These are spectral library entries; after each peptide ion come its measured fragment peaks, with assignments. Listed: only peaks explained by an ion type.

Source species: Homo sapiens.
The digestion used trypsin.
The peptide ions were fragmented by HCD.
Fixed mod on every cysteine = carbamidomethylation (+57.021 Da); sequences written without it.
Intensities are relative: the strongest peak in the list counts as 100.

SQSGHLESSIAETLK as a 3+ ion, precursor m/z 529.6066
129.102 = 100 (y_1-H2O), 561.325 = 50 (y_5)
282.120 = 38 (int(SGH)), 977.515 = 32 (y_9)
216.098 = 28 (b_2), 848.474 = 27 (y_8)
147.113 = 24 (y_1), 110.072 = 22 (immonium H)
361.244 = 21 (y_3), 686.362 = 16 (y_13^2)
264.109 = 15 (int(SGH-H2O)), 1090.597 = 15 (y_10)
674.408 = 14 (y_6), 130.086 = 13 (y_1-NH3)
395.205 = 12 (int(SGHL)), 614.333 = 12 (y_11^2)
761.441 = 12 (y_7), 490.288 = 11 (y_4)
284.124 = 10 (int(AET-H2O)), 260.197 = 10 (y_2)
199.071 = 10 (b_2-NH3), 302.135 = 9 (int(AET))
741.875 = 8 (y_14-NH3^2), 959.500 = 7 (y_9-H2O)
472.279 = 7 (y_4-H2O), 543.311 = 5 (y_5-H2O)
ID confidence: 99%